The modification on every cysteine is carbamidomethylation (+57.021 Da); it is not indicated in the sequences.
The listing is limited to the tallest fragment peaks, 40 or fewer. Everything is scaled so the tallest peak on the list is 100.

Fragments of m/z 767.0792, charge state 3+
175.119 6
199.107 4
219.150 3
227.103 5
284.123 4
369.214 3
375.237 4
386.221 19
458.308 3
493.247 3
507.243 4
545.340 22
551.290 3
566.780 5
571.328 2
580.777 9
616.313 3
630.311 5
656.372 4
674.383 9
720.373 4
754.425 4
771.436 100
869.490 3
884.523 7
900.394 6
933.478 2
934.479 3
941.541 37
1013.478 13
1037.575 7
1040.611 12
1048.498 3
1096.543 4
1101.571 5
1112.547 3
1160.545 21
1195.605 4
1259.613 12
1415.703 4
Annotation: 175.119 (y1 +R), 375.237 (y3 +SL), 545.340 (y5 +GI), 674.383 (y6 +E), 771.436 (y7 +P), 386.221 (y7 2+), 884.523 (y8 +L), 941.541 (y9 +G), 1040.611 (y10 +V), 900.394 (b7), 1013.478 (b8 +L), 507.243 (b8 2+), 1160.545 (b9 +F), 580.777 (b9 2+), 1259.613 (b10 +V), 630.311 (b10 2+), 1415.703 (b12 +VG), 656.372 (y6-H2O), 1096.543 (b9-CH4SO), 199.107 (internal PE-CO), 227.103 (internal PE), 284.123 (internal PEG)
Candidates:
1. FLM[Oxidation]HPEELFVVGLPEGISLR: confident, 99%
Calculated monoisotopic mass: 2298.2082 Da
Cleavages seen: 11 of 19
From protein: General transcription factor II-I repeat domain-containing protein 1 (GTF2IRD1, Q9UHL9)
Residues: 594-613
Taxon: Homo sapiens
Residues the ladder does not order: F1-E7, G16-I17, S18-L19

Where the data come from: Taxon: Homo sapiens. Sample conditions: strain: COLO320. Peptides were generated by digestion with trypsin. Fragmented by HCD.